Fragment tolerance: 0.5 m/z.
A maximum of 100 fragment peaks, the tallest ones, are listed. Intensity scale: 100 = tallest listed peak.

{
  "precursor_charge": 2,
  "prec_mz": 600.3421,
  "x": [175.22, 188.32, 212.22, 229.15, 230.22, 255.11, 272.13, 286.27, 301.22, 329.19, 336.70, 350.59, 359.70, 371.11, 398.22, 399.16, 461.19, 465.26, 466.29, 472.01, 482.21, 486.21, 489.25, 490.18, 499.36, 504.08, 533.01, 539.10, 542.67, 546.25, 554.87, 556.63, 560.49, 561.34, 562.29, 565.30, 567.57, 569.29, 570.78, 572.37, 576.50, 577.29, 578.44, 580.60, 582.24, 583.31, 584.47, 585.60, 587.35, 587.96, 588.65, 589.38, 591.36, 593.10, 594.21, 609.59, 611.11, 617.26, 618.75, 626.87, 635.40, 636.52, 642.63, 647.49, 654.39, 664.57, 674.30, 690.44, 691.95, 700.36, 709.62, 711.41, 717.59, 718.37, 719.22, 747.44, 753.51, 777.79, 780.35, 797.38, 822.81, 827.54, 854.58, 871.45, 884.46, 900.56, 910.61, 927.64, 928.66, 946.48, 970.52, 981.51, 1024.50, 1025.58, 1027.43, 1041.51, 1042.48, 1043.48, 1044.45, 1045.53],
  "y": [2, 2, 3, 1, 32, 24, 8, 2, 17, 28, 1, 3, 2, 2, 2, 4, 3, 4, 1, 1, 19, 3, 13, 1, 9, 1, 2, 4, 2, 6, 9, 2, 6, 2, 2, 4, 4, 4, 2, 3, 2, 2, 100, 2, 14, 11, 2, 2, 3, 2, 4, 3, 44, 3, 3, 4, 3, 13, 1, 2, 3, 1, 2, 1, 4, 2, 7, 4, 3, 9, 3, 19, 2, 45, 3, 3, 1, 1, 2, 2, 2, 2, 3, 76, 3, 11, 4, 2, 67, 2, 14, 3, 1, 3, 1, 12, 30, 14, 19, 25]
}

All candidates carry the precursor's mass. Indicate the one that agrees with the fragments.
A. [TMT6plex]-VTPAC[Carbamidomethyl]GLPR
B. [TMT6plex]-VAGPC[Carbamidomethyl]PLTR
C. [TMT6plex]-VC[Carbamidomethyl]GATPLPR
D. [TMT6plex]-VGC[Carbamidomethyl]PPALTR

Answer: C
Totals of matched b and y ions: 8 for A, 5 for B, 14 for C and 7 for D.

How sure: confident
Ion assignments:
y1	175.22
y2	272.13
y4	482.21
y5	583.31
y6	654.39
y7	711.41
y8	871.45
b1	329.19
b2	489.25
b3	546.25
b4	617.26
b5	718.37
b7	928.66
b8	1025.58
y2-NH3	255.11
y4-NH3	465.26
y5-H2O	565.30
b5-H2O	700.36
a1	301.22
a2	461.19
parent-H2O 2+	591.36
y4-NH3 iso1	466.29
b2 iso1	490.18
y5 iso1	584.47
b5 iso1	719.22